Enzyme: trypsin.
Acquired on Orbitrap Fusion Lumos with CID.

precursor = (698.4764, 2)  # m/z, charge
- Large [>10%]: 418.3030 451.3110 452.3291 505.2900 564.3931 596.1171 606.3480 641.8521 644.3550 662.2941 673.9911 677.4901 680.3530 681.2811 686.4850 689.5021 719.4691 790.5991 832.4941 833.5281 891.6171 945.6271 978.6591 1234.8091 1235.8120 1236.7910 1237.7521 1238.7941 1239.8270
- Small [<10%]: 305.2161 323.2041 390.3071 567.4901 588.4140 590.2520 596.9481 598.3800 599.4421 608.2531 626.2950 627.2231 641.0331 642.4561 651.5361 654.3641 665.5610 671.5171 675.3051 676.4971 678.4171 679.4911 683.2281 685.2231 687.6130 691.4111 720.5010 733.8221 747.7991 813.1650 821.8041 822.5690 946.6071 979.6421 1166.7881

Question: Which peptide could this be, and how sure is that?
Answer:
1. [TMTpro]-LSTLLIK[TMTpro], probability 0.99

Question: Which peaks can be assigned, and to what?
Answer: 451.3110 y1; 945.6271 b6; 978.6591 y6; 564.3931 y2; 677.4901 y3; 418.3030 b1; 719.4691 b4; 790.5991 y4; 891.6171 y5; 390.3071 a1; 305.2161 tag ion

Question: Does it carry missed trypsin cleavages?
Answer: Count: 0.

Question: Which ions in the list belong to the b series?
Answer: b1, b4 and b6.

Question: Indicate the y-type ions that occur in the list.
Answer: y1, y2, y3, y4, y5 and y6.

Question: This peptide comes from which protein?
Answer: Stalled ribosome sensor GCN1 (Gcn1, F1LRI5), residues 2551 to 2557; the same sequence is also encoded elsewhere (other genes: 1).